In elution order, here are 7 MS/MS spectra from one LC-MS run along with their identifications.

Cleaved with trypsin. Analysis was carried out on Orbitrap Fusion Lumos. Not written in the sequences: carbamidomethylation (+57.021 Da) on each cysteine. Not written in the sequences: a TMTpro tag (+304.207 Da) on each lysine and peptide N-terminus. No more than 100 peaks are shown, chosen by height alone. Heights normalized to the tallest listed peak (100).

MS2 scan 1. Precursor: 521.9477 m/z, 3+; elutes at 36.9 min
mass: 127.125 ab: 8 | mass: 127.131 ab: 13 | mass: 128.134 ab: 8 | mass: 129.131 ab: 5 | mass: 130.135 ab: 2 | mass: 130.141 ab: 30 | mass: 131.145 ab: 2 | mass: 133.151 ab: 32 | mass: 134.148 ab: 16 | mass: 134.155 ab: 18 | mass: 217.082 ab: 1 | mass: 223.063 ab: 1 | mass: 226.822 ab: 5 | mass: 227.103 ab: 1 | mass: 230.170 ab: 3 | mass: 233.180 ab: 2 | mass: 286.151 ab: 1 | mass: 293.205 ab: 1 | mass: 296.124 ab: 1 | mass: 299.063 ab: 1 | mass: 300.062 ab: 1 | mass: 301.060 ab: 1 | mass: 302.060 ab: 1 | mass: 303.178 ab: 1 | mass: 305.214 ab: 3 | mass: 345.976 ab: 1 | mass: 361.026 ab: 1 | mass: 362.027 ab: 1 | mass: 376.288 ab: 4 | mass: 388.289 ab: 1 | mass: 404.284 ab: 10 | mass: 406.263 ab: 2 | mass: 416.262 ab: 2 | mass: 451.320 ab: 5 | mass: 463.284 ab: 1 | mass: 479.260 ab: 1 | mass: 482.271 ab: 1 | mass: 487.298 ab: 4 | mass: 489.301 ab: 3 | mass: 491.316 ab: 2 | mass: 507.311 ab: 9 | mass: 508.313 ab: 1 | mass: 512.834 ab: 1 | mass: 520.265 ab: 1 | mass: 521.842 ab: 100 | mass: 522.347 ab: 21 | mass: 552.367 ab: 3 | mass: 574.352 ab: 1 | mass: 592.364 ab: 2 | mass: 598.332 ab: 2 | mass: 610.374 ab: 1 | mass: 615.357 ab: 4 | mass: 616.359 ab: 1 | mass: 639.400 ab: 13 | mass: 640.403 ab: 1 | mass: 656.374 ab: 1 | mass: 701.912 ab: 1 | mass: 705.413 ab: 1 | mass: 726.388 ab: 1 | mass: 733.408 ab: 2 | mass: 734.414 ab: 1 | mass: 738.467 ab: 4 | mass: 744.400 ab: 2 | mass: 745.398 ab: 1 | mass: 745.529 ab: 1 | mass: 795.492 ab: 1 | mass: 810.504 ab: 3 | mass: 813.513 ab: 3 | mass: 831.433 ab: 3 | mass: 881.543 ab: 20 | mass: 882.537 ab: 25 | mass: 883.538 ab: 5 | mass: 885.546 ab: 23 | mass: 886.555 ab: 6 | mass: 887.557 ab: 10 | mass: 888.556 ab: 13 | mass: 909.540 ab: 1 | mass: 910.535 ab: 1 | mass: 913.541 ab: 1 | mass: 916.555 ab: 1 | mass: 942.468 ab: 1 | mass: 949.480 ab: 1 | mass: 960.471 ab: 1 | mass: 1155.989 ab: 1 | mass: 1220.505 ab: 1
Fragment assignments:
m/z 303.18: y2
m/z 416.26: y3
m/z 487.30: y4
m/z 615.36: y5
m/z 744.40: y6
m/z 831.43: y7
m/z 960.47: y8
m/z 406.26: b1
m/z 507.31: b2
m/z 733.41: b4
m/z 949.48: b6
m/z 286.15: y2-NH3
m/z 598.33: y5-NH3
m/z 726.39: y6-H2O
m/z 942.47: y8-H2O
m/z 520.27: y9-H2O++
m/z 489.30: b2-H2O
m/z 705.41: a4
m/z 305.21: intact tag
m/z 127.13: reporter
m/z 127.13: reporter
m/z 128.13: reporter
m/z 129.13: reporter
m/z 130.14: reporter
m/z 130.14: reporter
m/z 131.15: reporter
m/z 133.15: reporter
m/z 134.15: reporter
m/z 134.16: reporter
m/z 508.31: b2 isotope
m/z 616.36: y5 isotope
m/z 734.41: b4 isotope
m/z 745.40: y6 isotope
Possible peptides: {"TTPESEQALQR": "99%"}
PTMs: only the fixed ones | Chemical formula: C59[13C]7H111N17[15N]2O24 | Calculated mass: 1562.8225 Da | Backbone bonds with an ion: 9 of 10 | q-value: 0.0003 | Observed mass: 1562.821 Da

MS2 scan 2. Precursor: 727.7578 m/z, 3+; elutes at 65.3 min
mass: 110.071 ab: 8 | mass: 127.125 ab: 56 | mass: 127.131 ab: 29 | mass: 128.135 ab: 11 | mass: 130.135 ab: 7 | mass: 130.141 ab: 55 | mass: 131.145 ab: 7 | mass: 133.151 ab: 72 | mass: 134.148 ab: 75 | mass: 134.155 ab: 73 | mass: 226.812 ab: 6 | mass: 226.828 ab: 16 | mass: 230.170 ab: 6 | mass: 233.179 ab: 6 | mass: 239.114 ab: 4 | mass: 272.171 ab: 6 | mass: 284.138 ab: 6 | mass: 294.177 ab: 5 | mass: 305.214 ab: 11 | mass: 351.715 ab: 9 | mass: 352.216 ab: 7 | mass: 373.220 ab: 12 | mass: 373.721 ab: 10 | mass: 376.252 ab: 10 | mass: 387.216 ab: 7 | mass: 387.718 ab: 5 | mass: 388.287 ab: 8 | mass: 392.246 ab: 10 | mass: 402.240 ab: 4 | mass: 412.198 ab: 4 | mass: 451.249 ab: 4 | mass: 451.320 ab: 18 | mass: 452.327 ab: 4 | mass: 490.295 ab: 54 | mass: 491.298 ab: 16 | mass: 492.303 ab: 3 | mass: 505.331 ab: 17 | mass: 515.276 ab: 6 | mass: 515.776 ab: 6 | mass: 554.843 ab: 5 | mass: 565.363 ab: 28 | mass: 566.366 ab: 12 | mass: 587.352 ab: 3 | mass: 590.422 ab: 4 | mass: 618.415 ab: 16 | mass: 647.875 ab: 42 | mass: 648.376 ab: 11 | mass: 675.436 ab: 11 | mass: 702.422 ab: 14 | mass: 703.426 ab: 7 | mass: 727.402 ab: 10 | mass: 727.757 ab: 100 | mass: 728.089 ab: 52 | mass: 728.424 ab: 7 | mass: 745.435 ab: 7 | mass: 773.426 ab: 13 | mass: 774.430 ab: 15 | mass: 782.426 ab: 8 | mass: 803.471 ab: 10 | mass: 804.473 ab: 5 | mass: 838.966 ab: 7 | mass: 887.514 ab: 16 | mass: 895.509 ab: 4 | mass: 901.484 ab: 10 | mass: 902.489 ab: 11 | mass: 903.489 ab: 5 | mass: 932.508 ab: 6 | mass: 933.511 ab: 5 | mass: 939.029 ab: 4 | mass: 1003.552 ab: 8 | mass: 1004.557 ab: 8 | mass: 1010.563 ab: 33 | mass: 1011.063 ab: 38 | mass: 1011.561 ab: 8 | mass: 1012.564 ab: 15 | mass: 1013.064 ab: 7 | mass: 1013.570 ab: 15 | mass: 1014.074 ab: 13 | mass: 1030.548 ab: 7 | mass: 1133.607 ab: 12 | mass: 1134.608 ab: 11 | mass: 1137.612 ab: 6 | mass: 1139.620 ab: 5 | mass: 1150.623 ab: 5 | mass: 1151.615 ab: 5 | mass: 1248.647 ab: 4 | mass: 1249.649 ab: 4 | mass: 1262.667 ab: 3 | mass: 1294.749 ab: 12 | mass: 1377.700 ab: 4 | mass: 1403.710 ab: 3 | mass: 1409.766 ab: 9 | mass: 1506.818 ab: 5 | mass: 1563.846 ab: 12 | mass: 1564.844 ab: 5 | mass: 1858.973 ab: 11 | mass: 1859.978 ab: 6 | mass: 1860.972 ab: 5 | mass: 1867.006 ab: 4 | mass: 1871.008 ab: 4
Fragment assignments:
m/z 272.17: y2
m/z 554.84: y6++
m/z 1294.75: y8
m/z 647.88: y8++
m/z 1409.77: y9
m/z 1506.82: y10
m/z 1563.85: y11
m/z 782.43: y11++
m/z 838.97: y12++
m/z 895.51: y13++
m/z 392.25: b1
m/z 505.33: b2
m/z 618.42: b3
m/z 675.44: b4
m/z 887.51: b6
m/z 773.43: y11-H2O++
m/z 590.42: a3
m/z 727.76: p+++
m/z 305.21: intact tag
m/z 127.13: reporter
m/z 127.13: reporter
m/z 128.14: reporter
m/z 130.14: reporter
m/z 130.14: reporter
m/z 131.15: reporter
m/z 133.15: reporter
m/z 134.15: reporter
m/z 134.16: reporter
m/z 648.38: y8++ isotope
m/z 728.09: p+++ isotope
m/z 728.42: p+++ 2nd isotope
m/z 1564.84: y11 isotope
Possible peptides: {"SLIGPDGEQYKLPR": "99%"}
PTMs: only the fixed ones | Chemical formula: C86[13C]14H163N21[15N]4O28 | Calculated mass: 2180.2450 Da | Backbone bonds with an ion: 8 of 13 | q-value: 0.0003 | Observed mass: 2180.252 Da
Likely also present: ANPWQQFAETHNK, 3+, precursor 727.06. Ions: y1 451.32, b2 490.30, y2 565.36, y3 702.42, y4 803.47, b5 901.48, y5 932.51, y6 1003.55, y7 1150.62

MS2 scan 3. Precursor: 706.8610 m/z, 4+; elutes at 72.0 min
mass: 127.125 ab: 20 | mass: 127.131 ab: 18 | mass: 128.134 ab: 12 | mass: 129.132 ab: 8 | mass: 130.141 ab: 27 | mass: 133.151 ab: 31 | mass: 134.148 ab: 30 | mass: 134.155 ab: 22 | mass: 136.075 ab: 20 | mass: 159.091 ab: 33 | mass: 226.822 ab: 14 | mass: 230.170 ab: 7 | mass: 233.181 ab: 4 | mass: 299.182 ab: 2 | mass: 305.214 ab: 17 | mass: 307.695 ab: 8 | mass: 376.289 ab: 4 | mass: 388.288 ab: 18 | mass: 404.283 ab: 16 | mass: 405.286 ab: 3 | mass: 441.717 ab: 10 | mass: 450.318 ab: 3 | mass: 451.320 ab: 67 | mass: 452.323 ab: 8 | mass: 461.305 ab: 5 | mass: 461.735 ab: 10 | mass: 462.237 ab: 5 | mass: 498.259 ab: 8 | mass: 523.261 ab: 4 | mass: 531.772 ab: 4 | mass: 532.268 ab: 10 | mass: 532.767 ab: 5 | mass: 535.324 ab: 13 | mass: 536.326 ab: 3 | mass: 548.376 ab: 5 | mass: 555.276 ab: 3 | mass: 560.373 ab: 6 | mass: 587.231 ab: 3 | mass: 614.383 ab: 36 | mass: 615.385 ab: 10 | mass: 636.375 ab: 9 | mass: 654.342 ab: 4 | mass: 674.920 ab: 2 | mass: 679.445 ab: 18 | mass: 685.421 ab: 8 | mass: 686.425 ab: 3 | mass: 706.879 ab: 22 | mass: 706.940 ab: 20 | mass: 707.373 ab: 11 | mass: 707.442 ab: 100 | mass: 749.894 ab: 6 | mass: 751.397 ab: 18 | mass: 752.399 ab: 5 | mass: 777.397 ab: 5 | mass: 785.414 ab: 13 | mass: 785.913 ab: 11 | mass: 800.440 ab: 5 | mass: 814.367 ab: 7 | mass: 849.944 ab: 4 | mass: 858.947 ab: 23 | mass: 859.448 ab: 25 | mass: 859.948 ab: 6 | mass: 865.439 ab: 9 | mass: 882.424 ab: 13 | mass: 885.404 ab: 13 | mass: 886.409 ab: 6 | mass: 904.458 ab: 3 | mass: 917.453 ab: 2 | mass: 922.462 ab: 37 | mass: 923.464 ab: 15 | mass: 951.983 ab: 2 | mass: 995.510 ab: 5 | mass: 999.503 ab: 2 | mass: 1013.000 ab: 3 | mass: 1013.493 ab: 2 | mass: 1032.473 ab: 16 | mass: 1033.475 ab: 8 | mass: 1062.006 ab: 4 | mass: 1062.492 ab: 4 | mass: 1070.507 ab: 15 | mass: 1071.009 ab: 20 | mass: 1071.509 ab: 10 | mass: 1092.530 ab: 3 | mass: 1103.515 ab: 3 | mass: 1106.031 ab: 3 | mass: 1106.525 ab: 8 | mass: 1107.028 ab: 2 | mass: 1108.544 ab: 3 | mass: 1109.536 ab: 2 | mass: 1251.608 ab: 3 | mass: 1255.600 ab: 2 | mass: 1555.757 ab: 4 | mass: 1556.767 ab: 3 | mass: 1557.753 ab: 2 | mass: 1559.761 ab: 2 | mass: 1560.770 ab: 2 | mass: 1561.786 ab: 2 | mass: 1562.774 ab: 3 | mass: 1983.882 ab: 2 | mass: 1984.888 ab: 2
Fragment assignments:
m/z 451.32: y1
m/z 614.38: y2
m/z 307.70: y2++
m/z 685.42: y3
m/z 800.44: y4
m/z 749.89: y11++
m/z 785.41: y12++
m/z 858.95: y13++
m/z 951.98: y14++
m/z 404.28: b1
m/z 535.32: b2
m/z 636.38: b3
m/z 751.40: b4
m/z 865.44: b5
m/z 922.46: b6
m/z 1108.54: b7
m/z 1255.60: b8
m/z 777.40: b11++
m/z 1013.00: b16++
m/z 1070.51: b17++
m/z 1106.03: b18++
m/z 299.18: y2-NH3++
m/z 849.94: y13-H2O++
m/z 904.46: b6-H2O
m/z 376.29: a1
m/z 587.23: int PSGTED
m/z 136.08: immonium Y
m/z 159.09: immonium W
m/z 305.21: intact tag
m/z 127.13: reporter
m/z 127.13: reporter
m/z 128.13: reporter
m/z 129.13: reporter
m/z 130.14: reporter
m/z 133.15: reporter
m/z 134.15: reporter
m/z 134.16: reporter
m/z 405.29: b1 isotope
m/z 452.32: y1 isotope
m/z 536.33: b2 isotope
m/z 615.39: y2 isotope
m/z 686.43: y3 isotope
m/z 752.40: b4 isotope
m/z 785.91: y12++ isotope
m/z 859.45: y13++ isotope
m/z 859.95: y13++ 2nd isotope
m/z 923.46: b6 isotope
m/z 1013.49: b16++ isotope
m/z 1071.01: b17++ isotope
m/z 1071.51: b17++ 2nd isotope
Possible peptides: {"VMTDNGWFAARPSGTEDAYK": "99%"}
PTMs: only the fixed ones | Chemical formula: C113[13C]14H192N28[15N]4O38S | Calculated mass: 2823.4147 Da | Backbone bonds with an ion: 14 of 19 | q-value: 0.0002 | Observed mass: 2823.415 Da

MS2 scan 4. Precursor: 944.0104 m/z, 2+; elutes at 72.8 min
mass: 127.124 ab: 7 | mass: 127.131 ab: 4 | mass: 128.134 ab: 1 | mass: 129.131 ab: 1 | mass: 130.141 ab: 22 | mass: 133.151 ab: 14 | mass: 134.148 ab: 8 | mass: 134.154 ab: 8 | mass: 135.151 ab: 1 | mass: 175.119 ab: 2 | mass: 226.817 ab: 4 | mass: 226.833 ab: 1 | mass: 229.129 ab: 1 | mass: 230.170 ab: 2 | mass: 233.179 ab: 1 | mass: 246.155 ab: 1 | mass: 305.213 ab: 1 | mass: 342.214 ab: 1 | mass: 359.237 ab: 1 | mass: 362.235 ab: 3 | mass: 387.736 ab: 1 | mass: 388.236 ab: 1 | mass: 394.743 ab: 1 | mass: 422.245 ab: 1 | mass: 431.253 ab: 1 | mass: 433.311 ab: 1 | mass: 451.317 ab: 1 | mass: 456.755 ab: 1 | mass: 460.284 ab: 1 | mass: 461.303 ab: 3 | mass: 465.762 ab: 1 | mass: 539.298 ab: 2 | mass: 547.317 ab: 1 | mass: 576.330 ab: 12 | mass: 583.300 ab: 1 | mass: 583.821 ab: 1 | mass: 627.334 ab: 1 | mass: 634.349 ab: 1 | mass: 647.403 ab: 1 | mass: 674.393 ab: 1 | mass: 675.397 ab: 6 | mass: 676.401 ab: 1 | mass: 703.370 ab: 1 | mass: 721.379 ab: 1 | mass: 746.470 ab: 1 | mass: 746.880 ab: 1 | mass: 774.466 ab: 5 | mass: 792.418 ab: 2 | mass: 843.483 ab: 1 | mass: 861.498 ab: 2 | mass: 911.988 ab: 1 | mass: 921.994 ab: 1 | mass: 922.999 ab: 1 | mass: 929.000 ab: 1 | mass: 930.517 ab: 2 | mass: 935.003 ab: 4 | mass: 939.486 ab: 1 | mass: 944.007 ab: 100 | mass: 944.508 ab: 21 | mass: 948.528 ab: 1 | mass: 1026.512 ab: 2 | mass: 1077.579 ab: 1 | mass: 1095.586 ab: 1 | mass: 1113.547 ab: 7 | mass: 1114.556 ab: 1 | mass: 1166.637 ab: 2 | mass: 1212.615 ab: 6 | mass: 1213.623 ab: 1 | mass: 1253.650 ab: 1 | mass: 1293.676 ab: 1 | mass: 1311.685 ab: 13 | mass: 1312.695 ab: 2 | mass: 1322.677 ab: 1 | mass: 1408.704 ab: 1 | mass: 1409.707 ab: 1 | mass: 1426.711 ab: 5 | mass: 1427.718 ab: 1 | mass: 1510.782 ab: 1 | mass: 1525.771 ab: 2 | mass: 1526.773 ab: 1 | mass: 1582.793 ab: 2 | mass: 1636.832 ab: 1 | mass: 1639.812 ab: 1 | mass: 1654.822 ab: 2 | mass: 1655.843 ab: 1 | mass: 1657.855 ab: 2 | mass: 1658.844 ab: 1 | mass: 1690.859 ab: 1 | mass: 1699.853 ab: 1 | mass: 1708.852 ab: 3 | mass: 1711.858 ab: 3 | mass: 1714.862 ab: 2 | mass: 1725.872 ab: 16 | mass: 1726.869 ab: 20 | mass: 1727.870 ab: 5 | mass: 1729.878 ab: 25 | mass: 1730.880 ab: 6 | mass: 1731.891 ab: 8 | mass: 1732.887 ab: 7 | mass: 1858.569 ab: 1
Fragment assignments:
m/z 175.12: y1
m/z 246.16: y2
m/z 359.24: y3
m/z 460.28: y4
m/z 547.32: y5
m/z 634.35: y6
m/z 721.38: y7
m/z 792.42: y8
m/z 939.49: y9
m/z 1026.51: y10
m/z 1113.55: y11
m/z 1212.62: y12
m/z 1311.69: y13
m/z 1426.71: y14
m/z 1525.77: y15
m/z 362.24: b1
m/z 461.30: b2
m/z 576.33: b3
m/z 675.40: b4
m/z 774.47: b5
m/z 861.50: b6
m/z 948.53: b7
m/z 1095.59: b8
m/z 1166.64: b9
m/z 229.13: y2-NH3
m/z 342.21: y3-NH3
m/z 703.37: y7-H2O
m/z 1293.68: y13-H2O
m/z 1408.70: y14-H2O
m/z 843.48: b6-H2O
m/z 930.52: b7-H2O
m/z 1077.58: b8-H2O
m/z 1322.68: b11-H2O
m/z 1409.71: b12-H2O
m/z 433.31: a2
m/z 647.40: a4
m/z 746.47: a5
m/z 935.00: p-H2O++
m/z 944.01: p++
m/z 305.21: intact tag
m/z 127.12: reporter
m/z 127.13: reporter
m/z 128.13: reporter
m/z 129.13: reporter
m/z 130.14: reporter
m/z 133.15: reporter
m/z 134.15: reporter
m/z 134.15: reporter
m/z 135.15: reporter
m/z 676.40: b4 isotope
m/z 944.51: p++ isotope
m/z 1114.56: y11 isotope
m/z 1213.62: y12 isotope
m/z 1312.70: y13 isotope
m/z 1427.72: y14 isotope
m/z 1526.77: y15 isotope
Possible peptides: {"GVDVVSSFASSSTLAR": "99%"}
PTMs: only the fixed ones | Chemical formula: C75[13C]7H136N20[15N]2O28 | Calculated mass: 1886.0070 Da | Backbone bonds with an ion: 15 of 15 | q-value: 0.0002 | Observed mass: 1886.006 Da

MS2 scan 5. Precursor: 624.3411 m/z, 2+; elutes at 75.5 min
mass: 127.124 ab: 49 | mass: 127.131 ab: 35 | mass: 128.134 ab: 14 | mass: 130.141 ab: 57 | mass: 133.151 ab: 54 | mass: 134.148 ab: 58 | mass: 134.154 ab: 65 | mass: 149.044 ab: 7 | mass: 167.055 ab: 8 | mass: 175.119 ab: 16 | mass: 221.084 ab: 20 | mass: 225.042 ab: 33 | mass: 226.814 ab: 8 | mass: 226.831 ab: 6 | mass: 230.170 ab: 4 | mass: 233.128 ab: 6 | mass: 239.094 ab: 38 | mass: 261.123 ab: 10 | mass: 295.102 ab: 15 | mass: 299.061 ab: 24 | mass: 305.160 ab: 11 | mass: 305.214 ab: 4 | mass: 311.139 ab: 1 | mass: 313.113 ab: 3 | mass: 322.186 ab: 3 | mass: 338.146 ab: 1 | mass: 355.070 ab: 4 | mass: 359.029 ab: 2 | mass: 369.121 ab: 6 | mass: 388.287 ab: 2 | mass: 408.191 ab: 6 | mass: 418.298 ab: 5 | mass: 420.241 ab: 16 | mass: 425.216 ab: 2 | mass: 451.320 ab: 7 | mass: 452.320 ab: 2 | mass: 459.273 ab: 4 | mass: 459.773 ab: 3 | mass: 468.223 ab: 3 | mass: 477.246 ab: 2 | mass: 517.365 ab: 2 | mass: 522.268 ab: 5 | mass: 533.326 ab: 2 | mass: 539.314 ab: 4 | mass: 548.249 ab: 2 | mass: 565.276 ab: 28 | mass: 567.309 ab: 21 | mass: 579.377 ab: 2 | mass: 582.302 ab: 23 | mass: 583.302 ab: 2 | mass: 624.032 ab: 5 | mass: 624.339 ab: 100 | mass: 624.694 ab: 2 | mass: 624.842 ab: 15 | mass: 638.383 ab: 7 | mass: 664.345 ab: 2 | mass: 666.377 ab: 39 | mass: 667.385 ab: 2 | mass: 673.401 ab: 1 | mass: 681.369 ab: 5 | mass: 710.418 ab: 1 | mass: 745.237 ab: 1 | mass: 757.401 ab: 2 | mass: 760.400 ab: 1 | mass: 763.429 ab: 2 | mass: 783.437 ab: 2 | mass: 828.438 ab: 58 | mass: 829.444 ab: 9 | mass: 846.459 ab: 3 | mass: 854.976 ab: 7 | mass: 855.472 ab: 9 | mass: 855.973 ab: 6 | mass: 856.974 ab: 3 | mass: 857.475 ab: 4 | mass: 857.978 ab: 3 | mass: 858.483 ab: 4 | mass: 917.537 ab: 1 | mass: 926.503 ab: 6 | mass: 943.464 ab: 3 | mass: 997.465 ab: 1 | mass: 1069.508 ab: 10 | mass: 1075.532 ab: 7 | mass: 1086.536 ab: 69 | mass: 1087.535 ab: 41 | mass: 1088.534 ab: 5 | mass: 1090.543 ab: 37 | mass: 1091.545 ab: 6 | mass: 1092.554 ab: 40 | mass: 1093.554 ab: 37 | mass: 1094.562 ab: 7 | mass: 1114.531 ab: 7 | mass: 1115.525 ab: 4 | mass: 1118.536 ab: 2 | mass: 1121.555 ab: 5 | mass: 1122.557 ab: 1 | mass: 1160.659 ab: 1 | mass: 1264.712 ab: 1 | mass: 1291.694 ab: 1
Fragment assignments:
m/z 175.12: y1
m/z 322.19: y2
m/z 582.30: y4
m/z 681.37: y5
m/z 828.44: y6
m/z 420.24: b1
m/z 567.31: b2
m/z 666.38: b3
m/z 763.43: b4
m/z 305.16: y2-NH3
m/z 468.22: y3-NH3
m/z 565.28: y4-NH3
m/z 664.35: y5-NH3
m/z 539.31: a2
m/z 638.38: a3
m/z 624.34: p++
m/z 408.19: int PYF
m/z 305.21: intact tag
m/z 127.12: reporter
m/z 127.13: reporter
m/z 128.13: reporter
m/z 130.14: reporter
m/z 133.15: reporter
m/z 134.15: reporter
m/z 134.15: reporter
m/z 583.30: y4 isotope
m/z 624.84: p++ isotope
m/z 667.39: b3 isotope
m/z 829.44: y6 isotope
Possible peptides: {"DFVPYFR": "99%"}
PTMs: only the fixed ones | Chemical formula: C55[13C]7H87N11[15N]2O14 | Calculated mass: 1246.6671 Da | Backbone bonds with an ion: 6 of 6 | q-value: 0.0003 | Observed mass: 1246.668 Da

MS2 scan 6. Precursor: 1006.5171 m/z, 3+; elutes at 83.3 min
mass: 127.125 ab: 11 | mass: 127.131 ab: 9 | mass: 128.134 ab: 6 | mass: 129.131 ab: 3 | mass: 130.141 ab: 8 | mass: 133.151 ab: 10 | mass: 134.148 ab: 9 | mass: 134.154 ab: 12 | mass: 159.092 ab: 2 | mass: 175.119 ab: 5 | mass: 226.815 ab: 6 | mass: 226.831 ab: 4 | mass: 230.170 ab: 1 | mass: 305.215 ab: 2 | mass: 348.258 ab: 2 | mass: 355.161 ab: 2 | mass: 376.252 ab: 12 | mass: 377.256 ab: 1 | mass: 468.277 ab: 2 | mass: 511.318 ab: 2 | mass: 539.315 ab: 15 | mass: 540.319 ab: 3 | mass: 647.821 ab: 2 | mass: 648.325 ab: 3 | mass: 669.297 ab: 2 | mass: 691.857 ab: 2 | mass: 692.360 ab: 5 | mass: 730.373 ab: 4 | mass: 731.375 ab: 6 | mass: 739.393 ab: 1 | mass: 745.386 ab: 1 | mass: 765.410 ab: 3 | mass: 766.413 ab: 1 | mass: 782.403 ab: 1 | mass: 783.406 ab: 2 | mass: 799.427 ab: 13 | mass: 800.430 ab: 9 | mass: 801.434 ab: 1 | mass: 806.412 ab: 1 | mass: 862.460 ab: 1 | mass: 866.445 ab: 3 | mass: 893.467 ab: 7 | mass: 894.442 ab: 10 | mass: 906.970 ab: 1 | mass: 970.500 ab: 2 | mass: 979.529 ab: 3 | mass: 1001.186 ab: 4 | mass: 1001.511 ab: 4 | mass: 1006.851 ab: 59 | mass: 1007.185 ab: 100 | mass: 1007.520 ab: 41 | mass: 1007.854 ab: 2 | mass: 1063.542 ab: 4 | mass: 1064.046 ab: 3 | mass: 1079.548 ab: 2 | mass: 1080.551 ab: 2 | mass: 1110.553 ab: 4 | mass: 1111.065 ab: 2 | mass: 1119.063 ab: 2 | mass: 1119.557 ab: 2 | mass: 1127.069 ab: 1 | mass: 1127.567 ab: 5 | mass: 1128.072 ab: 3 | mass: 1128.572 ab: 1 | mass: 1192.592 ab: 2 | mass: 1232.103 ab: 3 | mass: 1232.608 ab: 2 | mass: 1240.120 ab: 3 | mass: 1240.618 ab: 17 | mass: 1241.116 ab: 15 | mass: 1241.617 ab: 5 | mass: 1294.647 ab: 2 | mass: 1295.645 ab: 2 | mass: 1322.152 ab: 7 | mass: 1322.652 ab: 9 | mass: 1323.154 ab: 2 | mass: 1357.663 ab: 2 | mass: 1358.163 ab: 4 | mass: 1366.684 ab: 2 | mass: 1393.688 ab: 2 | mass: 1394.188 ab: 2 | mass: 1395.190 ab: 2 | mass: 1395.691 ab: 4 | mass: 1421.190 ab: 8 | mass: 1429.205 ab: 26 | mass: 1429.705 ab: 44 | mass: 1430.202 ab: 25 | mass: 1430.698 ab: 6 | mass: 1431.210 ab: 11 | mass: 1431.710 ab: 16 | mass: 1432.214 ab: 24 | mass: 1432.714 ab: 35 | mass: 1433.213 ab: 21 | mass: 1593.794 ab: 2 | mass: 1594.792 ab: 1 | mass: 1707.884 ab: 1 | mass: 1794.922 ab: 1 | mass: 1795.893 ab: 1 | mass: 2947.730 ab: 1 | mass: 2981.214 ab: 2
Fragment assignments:
m/z 175.12: y1
m/z 799.43: y6
m/z 691.86: y11++
m/z 862.46: y14++
m/z 1127.07: y18++
m/z 1240.12: y20++
m/z 376.25: b1
m/z 539.32: b2
m/z 765.41: b4
m/z 893.47: b5
m/z 1079.55: b6
m/z 1294.65: b8
m/z 782.40: y6-NH3
m/z 647.82: y10-NH3++
m/z 1593.79: y13-NH3
m/z 348.26: a1
m/z 511.32: a2
m/z 355.16: int PEQ
m/z 669.30: int PEQWQ
m/z 159.09: immonium W
m/z 305.22: intact tag
m/z 127.13: reporter
m/z 127.13: reporter
m/z 128.13: reporter
m/z 129.13: reporter
m/z 130.14: reporter
m/z 133.15: reporter
m/z 134.15: reporter
m/z 134.15: reporter
m/z 377.26: b1 isotope
m/z 540.32: b2 isotope
m/z 648.33: y10-NH3++ isotope
m/z 766.41: b4 isotope
m/z 800.43: y6 isotope
m/z 801.43: y6 2nd isotope
m/z 1080.55: b6 isotope
m/z 1295.65: b8 isotope
m/z 1594.79: y13-NH3 isotope
Possible peptides: {"AYPEQWQSIVEANNQRPPMWLR": "99%"}
PTMs: only the fixed ones | Chemical formula: C130[13C]7H206N36[15N]2O37S | Calculated mass: 3016.5302 Da | Backbone bonds with an ion: 9 of 21 | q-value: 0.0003 | Observed mass: 3016.529 Da

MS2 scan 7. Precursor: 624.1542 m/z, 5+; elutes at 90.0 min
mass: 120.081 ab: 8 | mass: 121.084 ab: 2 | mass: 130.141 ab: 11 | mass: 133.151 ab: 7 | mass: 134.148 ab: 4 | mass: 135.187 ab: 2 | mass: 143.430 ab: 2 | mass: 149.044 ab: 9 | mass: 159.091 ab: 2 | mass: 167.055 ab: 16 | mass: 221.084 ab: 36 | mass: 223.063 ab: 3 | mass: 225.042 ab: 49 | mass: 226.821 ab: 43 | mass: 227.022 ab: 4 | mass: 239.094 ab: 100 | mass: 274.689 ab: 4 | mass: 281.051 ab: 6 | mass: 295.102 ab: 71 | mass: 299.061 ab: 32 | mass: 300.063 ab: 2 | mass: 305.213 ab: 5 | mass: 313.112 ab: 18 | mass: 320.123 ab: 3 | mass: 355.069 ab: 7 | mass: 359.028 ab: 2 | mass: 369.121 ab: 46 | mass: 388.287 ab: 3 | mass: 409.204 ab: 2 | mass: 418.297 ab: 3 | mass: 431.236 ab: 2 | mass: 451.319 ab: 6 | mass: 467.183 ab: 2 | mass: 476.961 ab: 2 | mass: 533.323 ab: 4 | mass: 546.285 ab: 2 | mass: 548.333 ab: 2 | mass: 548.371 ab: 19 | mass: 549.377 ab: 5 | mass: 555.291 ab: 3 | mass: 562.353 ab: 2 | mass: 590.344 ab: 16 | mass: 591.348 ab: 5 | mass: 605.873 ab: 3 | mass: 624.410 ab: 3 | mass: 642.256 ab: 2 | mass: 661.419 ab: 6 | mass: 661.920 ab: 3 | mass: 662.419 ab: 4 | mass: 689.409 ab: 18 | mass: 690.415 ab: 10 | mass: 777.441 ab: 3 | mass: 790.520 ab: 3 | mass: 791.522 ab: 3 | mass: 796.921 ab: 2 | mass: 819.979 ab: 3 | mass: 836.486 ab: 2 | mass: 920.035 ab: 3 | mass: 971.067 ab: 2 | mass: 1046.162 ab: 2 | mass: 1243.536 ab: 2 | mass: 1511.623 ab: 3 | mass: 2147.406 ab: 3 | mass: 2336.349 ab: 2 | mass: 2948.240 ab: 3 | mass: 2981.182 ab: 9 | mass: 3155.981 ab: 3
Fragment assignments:
m/z 451.32: y1
m/z 548.37: y2
m/z 274.69: y2++
m/z 777.44: y4
m/z 418.30: b1
m/z 533.32: b2
m/z 590.34: b3
m/z 689.41: b4
m/z 836.49: b5
m/z 562.35: a3
m/z 661.42: a4
m/z 120.08: immonium F
m/z 159.09: immonium W
m/z 305.21: intact tag
m/z 130.14: reporter
m/z 133.15: reporter
m/z 134.15: reporter
m/z 121.08: immonium F isotope
m/z 549.38: y2 isotope
m/z 591.35: b3 isotope
m/z 662.42: a4 isotope
m/z 690.42: b4 isotope
Possible peptides: {"IDGVFGDTAVVTEWLKDNPK": "90%"}
PTMs: only the fixed ones | Chemical formula: C124[13C]21H229N27[15N]6O41 | Calculated mass: 3115.7375 Da | Backbone bonds with an ion: 8 of 19 | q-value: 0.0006 | Observed mass: 3115.735 Da